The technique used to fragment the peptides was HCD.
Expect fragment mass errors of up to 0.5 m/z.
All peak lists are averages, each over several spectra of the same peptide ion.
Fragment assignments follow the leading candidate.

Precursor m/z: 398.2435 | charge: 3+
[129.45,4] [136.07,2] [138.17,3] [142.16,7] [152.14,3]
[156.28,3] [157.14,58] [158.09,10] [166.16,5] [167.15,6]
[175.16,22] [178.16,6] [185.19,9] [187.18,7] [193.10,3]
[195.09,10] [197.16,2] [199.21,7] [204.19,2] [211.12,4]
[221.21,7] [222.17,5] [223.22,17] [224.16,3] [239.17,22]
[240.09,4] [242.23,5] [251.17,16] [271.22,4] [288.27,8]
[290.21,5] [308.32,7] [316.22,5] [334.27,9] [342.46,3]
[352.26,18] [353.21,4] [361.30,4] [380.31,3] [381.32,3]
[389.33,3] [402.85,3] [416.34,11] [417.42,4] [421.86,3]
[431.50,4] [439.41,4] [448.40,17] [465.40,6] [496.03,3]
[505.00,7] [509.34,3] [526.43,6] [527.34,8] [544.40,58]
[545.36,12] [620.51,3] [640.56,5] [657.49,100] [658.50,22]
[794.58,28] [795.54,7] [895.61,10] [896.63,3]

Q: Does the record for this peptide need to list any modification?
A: None.

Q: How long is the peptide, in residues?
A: Its length is 10 residues.

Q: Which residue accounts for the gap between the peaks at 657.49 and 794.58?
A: A difference of 137.09 is observed; it matches histidine (H), residue mass 137.06.

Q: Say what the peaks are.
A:
m/z 175.16: y1
m/z 288.27: y2
m/z 416.34: y3
m/z 544.40: y4
m/z 657.49: y5
m/z 794.58: y6
m/z 895.61: y7
m/z 448.40: y7(2+)
m/z 505.00: y8(2+)
m/z 185.19: b2
m/z 271.22: y2-17
m/z 527.34: y4-17
m/z 167.15: b2-18
m/z 381.32: b4-18
m/z 157.14: y1-18 or a2
m/z 417.42: y3 isotope
m/z 545.36: y4 isotope
m/z 658.50: y5 isotope
m/z 795.54: y6 isotope
m/z 896.63: y7 isotope

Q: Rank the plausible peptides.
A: ALLTHLQQLR - very strong

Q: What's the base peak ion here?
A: The identity of the m/z 657.49 peak is y5: the last 5 residues (LQQLR), charge 1+.

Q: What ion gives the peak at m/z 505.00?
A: mz=505.00; ion=y8(2+); description=the last 8 residues (LTHLQQLR), charge 2+